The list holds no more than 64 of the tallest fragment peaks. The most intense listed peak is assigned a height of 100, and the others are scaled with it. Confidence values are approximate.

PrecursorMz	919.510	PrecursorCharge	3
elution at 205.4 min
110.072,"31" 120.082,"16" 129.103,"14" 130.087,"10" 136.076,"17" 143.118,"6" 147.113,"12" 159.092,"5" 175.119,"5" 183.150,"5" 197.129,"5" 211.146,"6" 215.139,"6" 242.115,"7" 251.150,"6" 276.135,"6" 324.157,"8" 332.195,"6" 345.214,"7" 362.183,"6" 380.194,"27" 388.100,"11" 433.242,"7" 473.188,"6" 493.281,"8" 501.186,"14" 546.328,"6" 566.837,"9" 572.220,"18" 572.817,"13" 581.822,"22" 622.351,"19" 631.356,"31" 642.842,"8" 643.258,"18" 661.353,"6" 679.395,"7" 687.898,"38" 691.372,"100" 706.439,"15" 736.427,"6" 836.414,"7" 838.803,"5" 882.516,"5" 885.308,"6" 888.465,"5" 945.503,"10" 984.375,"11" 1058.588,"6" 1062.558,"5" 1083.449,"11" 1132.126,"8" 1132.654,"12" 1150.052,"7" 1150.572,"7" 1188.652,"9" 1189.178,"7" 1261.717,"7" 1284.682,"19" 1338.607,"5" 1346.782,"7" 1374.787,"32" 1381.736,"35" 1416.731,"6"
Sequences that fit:
- ELHIQGNRLTVLPPELGNLDLTGQK via the M+1 peak (probable, 90%)
Elemental formula: C121H203N35O38
Calculated monoisotopic mass: 2754.5028 Da
Source protein: Ras suppressor protein 1 (RSU1, Q15404)
Residues: 184-208
Species: Homo sapiens
Order taken from the database: E1-H3, Q5-T10, P14-E15, G17-L19, G23-Q24
Ion assignments:
mz,ion
110.072,imm(H)
129.103,y1-H2O+
130.087,y1-NH3+
147.113,y1+
183.150,int. LP-CO
211.146,int. LP
215.139,a2+
251.150,int. LH
324.157,int. PPE
332.195,y3+
362.183,b3-H2O+
380.194,b3+
433.242,y4+
493.281,b4+
546.328,y5+
572.817,b10-H2O++
581.822,b10++
622.351,b11-H2O++
631.356,b11++
642.842,y12++
661.353,y6+
687.898,b12++
691.372,y13++
736.427,b13++
945.503,y9+
1058.588,y10+
1132.126,y21++
1284.682,y12+
1374.787,b12+
1381.736,y13+

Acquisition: Organism: Homo sapiens. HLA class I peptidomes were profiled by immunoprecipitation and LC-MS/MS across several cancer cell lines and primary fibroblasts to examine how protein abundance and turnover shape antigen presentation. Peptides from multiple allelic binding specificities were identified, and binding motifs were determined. Experimental condition: material: cells; extract: HLA class I bound peptides (immunoprecipitation); fraction: SCX fraction 3. For these spectra the fragmentation method was HCD.